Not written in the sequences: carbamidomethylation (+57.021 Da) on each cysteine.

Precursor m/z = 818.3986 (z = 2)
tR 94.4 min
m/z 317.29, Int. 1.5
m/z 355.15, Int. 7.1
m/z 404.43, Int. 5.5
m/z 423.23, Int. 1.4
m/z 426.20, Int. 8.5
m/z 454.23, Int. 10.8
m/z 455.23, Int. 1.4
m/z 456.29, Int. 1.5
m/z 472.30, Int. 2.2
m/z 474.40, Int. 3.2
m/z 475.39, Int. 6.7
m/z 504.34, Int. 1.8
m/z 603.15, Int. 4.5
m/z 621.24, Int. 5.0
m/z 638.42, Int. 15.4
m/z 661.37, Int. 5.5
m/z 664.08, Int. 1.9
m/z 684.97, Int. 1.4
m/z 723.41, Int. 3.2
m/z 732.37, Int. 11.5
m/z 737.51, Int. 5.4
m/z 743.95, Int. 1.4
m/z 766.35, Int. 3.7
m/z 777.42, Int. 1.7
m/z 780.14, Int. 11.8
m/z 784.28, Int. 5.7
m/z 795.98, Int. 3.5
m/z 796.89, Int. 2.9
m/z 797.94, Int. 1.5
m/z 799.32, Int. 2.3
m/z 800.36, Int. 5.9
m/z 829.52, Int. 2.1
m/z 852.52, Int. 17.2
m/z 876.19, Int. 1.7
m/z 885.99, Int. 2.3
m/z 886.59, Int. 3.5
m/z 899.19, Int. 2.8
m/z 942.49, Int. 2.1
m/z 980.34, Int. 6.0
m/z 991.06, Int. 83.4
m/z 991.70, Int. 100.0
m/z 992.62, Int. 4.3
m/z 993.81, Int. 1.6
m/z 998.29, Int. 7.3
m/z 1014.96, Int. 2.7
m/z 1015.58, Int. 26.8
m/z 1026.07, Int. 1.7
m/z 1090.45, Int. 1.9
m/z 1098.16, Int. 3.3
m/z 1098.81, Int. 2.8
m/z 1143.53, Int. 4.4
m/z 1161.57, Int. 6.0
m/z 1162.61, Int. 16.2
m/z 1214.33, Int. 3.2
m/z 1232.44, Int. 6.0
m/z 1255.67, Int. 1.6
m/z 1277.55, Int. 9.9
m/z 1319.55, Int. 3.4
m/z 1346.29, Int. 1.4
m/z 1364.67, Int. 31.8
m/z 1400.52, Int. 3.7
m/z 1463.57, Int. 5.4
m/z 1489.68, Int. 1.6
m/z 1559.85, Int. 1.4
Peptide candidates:
  TAVSDFYDVYASVAK	high, 99%
Modified residues: none | Theoretical neutral mass: 1634.7828 Da | Precursor error: -0.1 ppm | Intensity explained: 40% | Cleavages seen: 12 of 14 | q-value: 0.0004 | Source protein: Helicase SEN1 (SEN1, Q00416) | Taxon: Saccharomyces cerevisiae
Peak assignments:
317.29: y3
404.43: y4
456.29: b5-H2O
474.40: b5
475.39: y5
603.15: b6-H2O
621.24: b6
638.42: y6
732.37: y13(2+)
737.51: y7
766.35: b7-H2O
784.28: b7
852.52: y8
980.34: b9-H2O
1015.58: y9
1143.53: b10-H2O
1161.57: b10
1162.61: y10
1232.44: b11
1277.55: y11
1319.55: b12
1364.67: y12
1400.52: b13-H2O
1463.57: y13
1489.68: b14

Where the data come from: The biological material was derived from Saccharomyces cerevisiae. Experimental condition: material: mother cells; treatment: alpha-factor synchronization; time: one cell cycle after G1 release; fraction: fraction 3. Digestion of the proteins employed trypsin. Acquisition instrument: LTQ Orbitrap. Fragment masses are of low resolution, good to about 0.5 m/z.